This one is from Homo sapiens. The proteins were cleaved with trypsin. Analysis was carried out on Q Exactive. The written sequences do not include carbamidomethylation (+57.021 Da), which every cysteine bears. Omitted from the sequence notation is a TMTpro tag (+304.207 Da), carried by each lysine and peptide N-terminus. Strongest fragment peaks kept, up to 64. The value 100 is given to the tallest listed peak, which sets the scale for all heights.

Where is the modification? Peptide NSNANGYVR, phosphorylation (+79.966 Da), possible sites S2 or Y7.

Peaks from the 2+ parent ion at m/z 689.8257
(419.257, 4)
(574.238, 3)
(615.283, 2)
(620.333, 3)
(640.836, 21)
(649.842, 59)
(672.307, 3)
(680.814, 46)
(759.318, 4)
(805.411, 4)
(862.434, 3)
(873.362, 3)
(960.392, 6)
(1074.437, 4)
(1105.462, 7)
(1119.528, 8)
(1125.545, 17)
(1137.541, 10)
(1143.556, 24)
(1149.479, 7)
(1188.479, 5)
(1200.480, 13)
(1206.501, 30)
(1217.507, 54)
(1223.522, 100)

The site turns out to be Y7: NSNANGY(ph)VR. The evidence from b3+ at 620.333, y6+ at 759.318 and b5+ at 805.411 fits Y7 and not S2.

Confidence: very strong, 99%
Annotation: 419.257 is b1+ | 574.238 is y4+ | 620.333 is b3+ | 640.836 is precursor-H3PO4++ | 680.814 is precursor-H2O++ | 759.318 is y6+ | 805.411 is b5+ | 862.434 is b6+ | 873.362 is y7+ | 960.392 is y8+ | 1105.462 is b7+